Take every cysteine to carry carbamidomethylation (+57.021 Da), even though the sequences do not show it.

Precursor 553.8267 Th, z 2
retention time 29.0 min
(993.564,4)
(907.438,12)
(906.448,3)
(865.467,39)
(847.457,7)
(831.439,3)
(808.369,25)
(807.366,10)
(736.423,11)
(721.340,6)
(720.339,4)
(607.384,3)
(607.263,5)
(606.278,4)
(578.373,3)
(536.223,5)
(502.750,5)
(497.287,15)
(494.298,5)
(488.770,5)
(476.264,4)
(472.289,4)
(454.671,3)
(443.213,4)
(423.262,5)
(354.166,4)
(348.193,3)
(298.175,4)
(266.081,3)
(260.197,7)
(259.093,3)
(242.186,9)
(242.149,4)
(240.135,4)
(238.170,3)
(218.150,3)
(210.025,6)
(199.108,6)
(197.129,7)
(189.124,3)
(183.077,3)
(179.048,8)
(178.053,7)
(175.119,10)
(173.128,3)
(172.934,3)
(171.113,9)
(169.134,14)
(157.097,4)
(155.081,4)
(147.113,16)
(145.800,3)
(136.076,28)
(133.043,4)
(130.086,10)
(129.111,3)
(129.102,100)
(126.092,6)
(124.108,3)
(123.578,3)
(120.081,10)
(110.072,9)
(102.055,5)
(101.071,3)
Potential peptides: {"LKEELAYLK": "99%"}
Molecular formula: C52H87N11O15 | Mass error: +0.5 ppm | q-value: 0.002 | Neutral mass: 1105.639 Da
Peak assignments: 102.055 is immonium E, 129.102 is y1-H2O, 130.086 is y1-NH3, 136.076 is immonium Y, 147.113 is y1, 242.186 is b2, 260.197 is y2, 298.175 is b5-H2O^2, 348.193 is internal LAY, 423.262 is y3, 443.213 is internal EELA, 488.770 is y8-NH3^2, 494.298 is y4, 497.287 is y8^2, 607.384 is y5, 736.423 is y6, 847.457 is b7, 865.467 is y7, 993.564 is y8

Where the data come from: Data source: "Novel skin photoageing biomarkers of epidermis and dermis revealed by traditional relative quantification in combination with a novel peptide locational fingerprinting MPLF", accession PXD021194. Species of origin: Homo sapiens. Recorded for this sample: material: skin epidermis. The digesting enzyme was trypsin. Tandem mass spectra were obtained on Q Exactive by means of HCD fragmentation.